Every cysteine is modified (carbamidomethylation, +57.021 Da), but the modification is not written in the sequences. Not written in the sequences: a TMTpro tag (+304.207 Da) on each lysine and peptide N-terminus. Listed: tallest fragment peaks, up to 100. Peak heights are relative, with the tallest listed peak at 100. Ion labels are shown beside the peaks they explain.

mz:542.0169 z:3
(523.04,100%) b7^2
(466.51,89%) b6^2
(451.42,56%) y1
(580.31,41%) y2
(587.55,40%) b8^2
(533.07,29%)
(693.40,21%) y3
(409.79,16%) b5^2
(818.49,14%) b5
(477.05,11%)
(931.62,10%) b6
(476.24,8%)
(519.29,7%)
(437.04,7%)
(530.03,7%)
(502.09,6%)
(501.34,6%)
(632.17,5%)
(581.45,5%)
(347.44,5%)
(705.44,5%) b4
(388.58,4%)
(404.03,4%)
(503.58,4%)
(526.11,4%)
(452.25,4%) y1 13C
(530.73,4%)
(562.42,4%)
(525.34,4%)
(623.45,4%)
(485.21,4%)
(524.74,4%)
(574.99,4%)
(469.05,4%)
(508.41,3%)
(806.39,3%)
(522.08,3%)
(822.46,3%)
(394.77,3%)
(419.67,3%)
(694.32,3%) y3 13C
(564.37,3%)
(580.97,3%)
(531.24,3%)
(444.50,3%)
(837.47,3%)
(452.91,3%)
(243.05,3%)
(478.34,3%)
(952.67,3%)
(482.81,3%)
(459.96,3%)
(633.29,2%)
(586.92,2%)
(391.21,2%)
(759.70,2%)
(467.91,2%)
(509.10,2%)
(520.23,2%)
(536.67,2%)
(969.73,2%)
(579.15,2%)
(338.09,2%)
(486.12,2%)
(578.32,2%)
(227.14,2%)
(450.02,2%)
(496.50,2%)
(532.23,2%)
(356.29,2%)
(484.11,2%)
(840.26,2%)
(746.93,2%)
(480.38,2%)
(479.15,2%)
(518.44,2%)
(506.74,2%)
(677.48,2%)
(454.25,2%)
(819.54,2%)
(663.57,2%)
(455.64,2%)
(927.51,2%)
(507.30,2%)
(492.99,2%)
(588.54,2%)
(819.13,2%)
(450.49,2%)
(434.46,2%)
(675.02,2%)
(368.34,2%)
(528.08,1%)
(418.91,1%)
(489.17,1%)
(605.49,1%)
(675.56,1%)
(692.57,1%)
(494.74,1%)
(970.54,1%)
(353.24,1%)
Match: GLVMLILEK (99%)
Theoretical neutral mass: 1623.0290 Da
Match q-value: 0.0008

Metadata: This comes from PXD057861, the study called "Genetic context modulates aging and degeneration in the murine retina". The sample under study is from Mus musculus. Sample conditions: material: retina; mixed conditions: nine mouse strains at 4, 12 and 18 months, both sexes, plus pooled carrier channel. Peptides were generated by digestion with trypsin. Precursors were fragmented using CID; instrument: Orbitrap Eclipse. MS2 resolution: low (0.5 m/z tolerance).